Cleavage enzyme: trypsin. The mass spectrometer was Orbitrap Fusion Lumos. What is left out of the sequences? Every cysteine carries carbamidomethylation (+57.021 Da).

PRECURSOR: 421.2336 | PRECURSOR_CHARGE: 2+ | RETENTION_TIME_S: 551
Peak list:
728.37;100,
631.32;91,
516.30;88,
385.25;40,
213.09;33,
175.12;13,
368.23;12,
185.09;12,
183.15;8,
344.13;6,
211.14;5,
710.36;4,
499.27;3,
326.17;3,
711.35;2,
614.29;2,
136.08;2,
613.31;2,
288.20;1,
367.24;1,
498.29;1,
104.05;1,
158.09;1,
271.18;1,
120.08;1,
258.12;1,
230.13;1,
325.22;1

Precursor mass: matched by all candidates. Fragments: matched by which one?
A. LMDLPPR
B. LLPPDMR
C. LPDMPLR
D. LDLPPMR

Best fit: C
Matching the b and y ions to the spectrum gives 2 for A, 2 for B, 8 for C and 2 for D.

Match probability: 99%
Identified fragments: 175.12: y1, 288.20: y2, 385.25: y3, 516.30: y4, 631.32: y5, 728.37: y6, 211.14: b2, 326.17: b3, 158.09: y1-NH3, 271.18: y2-NH3, 367.24: y3-H2O, 368.23: y3-NH3, 498.29: y4-H2O, 499.27: y4-NH3, 613.31: y5-H2O, 614.29: y5-NH3, 710.36: y6-H2O, 711.35: y6-NH3, 183.15: a2, 185.09: int(PD-CO), 213.09: int(PD), 344.13: int(PDM), 104.05: immonium M